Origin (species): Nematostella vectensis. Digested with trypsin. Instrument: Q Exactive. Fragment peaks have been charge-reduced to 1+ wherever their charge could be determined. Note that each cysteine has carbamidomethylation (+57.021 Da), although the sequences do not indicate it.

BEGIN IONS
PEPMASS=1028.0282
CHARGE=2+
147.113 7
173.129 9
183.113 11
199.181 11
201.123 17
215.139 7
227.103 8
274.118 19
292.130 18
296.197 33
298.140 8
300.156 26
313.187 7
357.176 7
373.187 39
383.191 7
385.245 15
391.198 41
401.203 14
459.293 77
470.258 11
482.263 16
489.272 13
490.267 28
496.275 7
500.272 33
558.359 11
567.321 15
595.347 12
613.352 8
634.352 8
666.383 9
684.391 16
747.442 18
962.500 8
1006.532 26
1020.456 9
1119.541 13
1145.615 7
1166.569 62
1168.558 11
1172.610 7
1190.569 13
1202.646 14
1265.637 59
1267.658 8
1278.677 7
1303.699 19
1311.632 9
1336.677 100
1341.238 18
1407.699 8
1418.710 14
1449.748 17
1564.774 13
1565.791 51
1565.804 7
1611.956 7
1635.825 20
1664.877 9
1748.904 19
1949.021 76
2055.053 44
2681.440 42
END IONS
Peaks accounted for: y1 (147.113), b2-H2O (274.118), b2 (292.130), int(PSK) (313.187), b3-H2O (373.187), b3 (391.198), y4 (459.293), b4 (490.267), y5 (558.359), y10 (1145.615), y11 (1202.646), y12 (1303.699), b12 (1311.632), y13 (1418.710), y14 (1565.791), y15 (1664.877), prec (2055.053)
Suggested sequence: (+43.01)-FTVVFDTGSSNLWVPSKK
Estimated probability: 0.80